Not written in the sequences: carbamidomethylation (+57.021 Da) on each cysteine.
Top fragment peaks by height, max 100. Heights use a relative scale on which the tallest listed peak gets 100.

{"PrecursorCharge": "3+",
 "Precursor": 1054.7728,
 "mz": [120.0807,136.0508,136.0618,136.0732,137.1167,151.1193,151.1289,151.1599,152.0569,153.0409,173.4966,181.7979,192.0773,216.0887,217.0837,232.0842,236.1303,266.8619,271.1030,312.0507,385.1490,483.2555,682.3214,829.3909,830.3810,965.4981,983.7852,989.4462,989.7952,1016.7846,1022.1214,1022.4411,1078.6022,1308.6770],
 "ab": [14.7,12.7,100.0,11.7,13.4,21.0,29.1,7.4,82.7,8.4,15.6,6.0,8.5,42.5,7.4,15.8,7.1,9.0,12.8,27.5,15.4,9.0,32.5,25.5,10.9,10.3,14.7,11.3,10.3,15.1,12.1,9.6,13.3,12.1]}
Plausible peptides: no peptide assigned

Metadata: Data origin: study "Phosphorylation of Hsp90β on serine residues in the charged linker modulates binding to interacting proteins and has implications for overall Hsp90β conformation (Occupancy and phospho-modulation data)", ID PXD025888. The origin of the sample is Homo sapiens. Which instrument? Orbitrap Fusion.